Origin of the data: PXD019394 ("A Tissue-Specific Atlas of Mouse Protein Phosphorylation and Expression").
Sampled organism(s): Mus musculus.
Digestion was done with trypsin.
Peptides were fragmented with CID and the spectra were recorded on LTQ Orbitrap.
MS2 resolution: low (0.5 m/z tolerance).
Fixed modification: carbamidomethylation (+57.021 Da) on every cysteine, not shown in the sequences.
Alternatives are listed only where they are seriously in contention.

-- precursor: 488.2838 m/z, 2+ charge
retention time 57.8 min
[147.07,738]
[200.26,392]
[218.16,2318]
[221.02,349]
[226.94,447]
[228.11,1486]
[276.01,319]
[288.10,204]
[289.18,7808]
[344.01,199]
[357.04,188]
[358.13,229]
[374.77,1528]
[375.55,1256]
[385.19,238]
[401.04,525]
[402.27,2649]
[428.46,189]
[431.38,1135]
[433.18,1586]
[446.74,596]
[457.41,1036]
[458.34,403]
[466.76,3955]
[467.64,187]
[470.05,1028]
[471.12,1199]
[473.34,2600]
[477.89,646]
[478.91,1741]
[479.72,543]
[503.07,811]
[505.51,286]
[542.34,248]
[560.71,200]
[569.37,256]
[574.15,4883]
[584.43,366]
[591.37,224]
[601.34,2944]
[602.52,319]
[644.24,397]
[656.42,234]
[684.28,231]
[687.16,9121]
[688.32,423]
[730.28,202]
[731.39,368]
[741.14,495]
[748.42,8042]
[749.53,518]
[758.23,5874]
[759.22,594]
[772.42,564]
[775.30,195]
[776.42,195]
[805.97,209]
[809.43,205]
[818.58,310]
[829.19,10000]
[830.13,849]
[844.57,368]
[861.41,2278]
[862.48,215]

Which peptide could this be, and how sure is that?
(+43.01)-AIFQAIAAK
Estimated probability: 90%

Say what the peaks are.
147.07 -> y1 | 218.16 -> y2 | 228.11 -> b2 | 289.18 -> y3 | 374.77 -> y7++ | 385.19 -> y4-NH3 | 402.27 -> y4 | 431.38 -> y8++ | 473.34 -> y5 | 503.07 -> b4 | 574.15 -> b5 | 601.34 -> y6 | 602.52 -> y6 13C | 687.16 -> b6 | 688.32 -> b6 13C | 731.39 -> y7-NH3 | 748.42 -> y7 | 749.53 -> y7 13C | 758.23 -> b7 | 759.22 -> b7 13C | 829.19 -> b8 | 830.13 -> b8 13C | 861.41 -> y8 | 862.48 -> y8 13C

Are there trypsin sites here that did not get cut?
No.

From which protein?
6-phosphogluconate dehydrogenase, decarboxylating (Pgd, Q9DCD0), residues 155 to 163.